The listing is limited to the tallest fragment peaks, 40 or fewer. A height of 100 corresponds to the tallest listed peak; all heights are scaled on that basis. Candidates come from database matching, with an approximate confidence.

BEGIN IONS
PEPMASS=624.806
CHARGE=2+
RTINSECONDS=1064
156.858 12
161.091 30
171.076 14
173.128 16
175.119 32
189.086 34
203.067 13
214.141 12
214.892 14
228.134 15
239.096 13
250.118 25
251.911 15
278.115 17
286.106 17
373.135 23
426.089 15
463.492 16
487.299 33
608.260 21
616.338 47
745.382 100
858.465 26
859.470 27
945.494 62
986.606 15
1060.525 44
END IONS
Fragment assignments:
- 161.091: a2
- 171.076: b2-H2O
- 175.119: y1
- 189.086: b2
- 203.067: internal SD
- 286.106: b3-H2O
- 373.135: b4-H2O
- 487.299: y4
- 616.338: y5
- 745.382: y6
- 858.465: y7
- 859.470: y7 iso1
- 945.494: y8
- 1060.525: y9
Best match: TSDSLEEAQLR
Certainty: 0.99
Mods: none | Calculated mass: 1247.5994 Da | Intensity explained: 71% | Observed mass: 1247.597 Da

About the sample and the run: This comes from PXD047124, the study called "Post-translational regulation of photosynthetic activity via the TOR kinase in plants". Organism of origin: Nicotiana benthamiana. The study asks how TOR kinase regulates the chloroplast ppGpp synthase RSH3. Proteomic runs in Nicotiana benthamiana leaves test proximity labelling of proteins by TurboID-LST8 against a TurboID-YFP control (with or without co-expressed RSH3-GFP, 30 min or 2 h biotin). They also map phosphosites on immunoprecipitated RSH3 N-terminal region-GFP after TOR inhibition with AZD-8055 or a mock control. Conditions of this sample: material: leaf; treatment: biotin labelling; extract: streptavidin enrichment of biotinylated proteins. Cleavage enzyme: trypsin. Acquisition details: instrument Q Exactive, fragmentation HCD.